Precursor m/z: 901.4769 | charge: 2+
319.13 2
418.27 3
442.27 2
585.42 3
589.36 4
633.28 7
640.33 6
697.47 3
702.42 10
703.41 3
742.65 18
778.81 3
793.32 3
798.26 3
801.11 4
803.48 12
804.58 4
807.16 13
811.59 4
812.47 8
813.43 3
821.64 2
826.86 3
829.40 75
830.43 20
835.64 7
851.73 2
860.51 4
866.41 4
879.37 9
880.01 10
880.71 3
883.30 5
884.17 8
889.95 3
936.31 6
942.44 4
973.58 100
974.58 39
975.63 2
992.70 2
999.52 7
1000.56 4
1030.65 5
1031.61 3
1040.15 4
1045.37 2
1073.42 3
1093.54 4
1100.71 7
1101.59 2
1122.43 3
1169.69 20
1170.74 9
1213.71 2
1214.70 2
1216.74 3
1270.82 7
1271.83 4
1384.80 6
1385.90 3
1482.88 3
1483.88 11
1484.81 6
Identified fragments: {"y3+": 319.13, "y4+": 418.27, "y6+": 633.28, "y8+": 829.40, "y9+": 942.44, "y10+": 999.52, "y11+": 1100.71, "y12+": 1213.71, "b4+": 442.27, "b5+": 589.36, "b6+": 702.42, "b7+": 803.48, "b8+": 860.51, "b9+": 973.58, "b11+": 1169.69, "b12+": 1270.82, "b13+": 1384.80, "b14+": 1483.88, "b14++": 742.65, "b15++": 807.16, "y8-NH3+": 812.47, "b6+ isotope": 703.41, "b7+ isotope": 804.58, "y8-NH3+ isotope": 813.43, "y8+ isotope": 830.43, "b9+ isotope": 974.58, "y10+ isotope": 1000.56, "y11+ isotope": 1101.59, "b11+ isotope": 1170.74, "b12+ isotope": 1271.83, "b13+ isotope": 1385.90, "b14+ isotope": 1484.81}
Top candidate: RGVEFLTGLPVTNVEGN
Match confidence: near certain, 99%
Modifications: none
Chemical formula: C79H128N22O26
Bond coverage: 11 of 16
Source protein: NADH dehydrogenase-like protein YjlD (yjlD, P80861)
Protein's organism: Bacillus subtilis

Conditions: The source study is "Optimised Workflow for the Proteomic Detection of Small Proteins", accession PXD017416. The analysed material came from Bacillus subtilis subsp. subtilis str. 168. The sample: strain: 168 trp+; material: cells (intracellular proteins); extract: Lys-C digest; method: LTQ Orbitrap Elite, CID. MS/MS fragmentation: CID. Low-resolution MS/MS; allow 0.5 m/z on fragment masses.